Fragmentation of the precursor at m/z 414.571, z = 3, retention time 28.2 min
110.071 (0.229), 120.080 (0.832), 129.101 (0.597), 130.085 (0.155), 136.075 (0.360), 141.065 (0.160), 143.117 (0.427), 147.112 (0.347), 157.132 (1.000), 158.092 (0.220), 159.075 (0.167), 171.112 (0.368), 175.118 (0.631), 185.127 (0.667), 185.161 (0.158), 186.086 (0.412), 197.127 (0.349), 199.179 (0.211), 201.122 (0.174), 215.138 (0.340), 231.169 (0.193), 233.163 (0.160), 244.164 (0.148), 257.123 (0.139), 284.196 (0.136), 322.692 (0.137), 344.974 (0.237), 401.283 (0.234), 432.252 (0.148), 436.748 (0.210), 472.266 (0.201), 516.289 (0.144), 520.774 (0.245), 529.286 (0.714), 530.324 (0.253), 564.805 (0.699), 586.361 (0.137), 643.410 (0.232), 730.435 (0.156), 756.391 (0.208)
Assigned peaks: 157.132 -> a(2) | 158.092 -> y(1)-NH3 | 175.118 -> y(1) | 185.127 -> b(2) | 257.123 -> internal-ANA | 322.692 -> y(5) 2+ | 436.748 -> y(7) 2+ | 472.266 -> y(8) 2+ | 520.774 -> y(9)-NH3 2+ | 529.286 -> y(9) 2+ | 564.805 -> y(10) 2+ | 756.391 -> y(6)-NH3
ID: LANAVEEALRR
How sure: confident
PTMs: none
Molecular formula: C52H92N18O17
Matched intensity: 40%
Precursor neutral mass: 1240.691 Da
Order taken from the database: V5-E6, E7-R10

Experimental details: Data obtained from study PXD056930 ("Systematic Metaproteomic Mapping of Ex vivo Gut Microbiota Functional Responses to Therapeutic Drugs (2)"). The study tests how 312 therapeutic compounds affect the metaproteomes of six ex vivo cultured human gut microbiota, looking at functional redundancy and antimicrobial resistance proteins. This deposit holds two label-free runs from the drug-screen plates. Sample conditions: organism: human gut metagenome; material: feces (ex vivo cultured gut microbiota). The peptides come from proteins digested with trypsin. The instrument in this experiment was Orbitrap Exploris 480; ions were fragmented by HCD.